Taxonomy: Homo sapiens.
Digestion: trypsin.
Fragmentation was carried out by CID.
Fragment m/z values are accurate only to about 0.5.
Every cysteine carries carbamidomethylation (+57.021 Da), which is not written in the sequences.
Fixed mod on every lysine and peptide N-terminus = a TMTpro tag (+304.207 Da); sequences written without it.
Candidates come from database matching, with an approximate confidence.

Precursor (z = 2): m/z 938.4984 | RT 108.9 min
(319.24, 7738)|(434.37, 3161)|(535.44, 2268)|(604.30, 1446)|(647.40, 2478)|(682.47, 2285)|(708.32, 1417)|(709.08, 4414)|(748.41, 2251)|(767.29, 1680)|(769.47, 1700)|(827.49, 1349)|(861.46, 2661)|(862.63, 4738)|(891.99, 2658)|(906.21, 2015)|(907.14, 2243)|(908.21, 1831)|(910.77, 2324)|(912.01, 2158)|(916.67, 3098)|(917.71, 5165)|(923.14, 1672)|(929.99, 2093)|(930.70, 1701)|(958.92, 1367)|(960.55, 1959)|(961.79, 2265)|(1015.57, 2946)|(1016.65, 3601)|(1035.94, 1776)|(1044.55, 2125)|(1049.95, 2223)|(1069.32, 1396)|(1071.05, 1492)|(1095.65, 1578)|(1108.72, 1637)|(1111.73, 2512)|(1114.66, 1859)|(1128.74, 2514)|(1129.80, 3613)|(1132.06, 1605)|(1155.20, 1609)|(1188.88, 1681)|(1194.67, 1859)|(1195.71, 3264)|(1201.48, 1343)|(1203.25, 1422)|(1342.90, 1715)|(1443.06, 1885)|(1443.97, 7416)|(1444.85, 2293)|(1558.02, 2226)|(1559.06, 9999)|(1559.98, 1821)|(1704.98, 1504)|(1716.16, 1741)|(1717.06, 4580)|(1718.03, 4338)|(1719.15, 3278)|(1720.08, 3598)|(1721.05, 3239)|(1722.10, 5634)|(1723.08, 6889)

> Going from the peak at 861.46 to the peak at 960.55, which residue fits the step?
The peaks are 99.09 apart, matching valine (V) with residue mass 99.07.

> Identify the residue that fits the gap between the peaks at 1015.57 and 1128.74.
The separation is 113.17, consistent with leucine or isoleucine (L/I) at residue mass 113.08.

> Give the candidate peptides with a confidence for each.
{"ETFSFVLTNVDGSR": 0.99}

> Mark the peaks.
319.24	y3
647.40	y6
748.41	y7
861.46	y8
960.55	y9
1194.67	y11
535.44	b2
682.47	b3
769.47	b4
916.67	b5
1015.57	b6
1128.74	b7
1558.02	b11
434.37	b1 or y4

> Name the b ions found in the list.
b2, b3, b4, b5, b6, b7 and b11.

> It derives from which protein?
DENN domain-containing protein 2D (DENND2D, Q9H6A0), residues 120 to 133.

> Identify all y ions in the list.
y3, y6, y7, y8, y9 and y11.

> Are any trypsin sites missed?
The peptide contains none.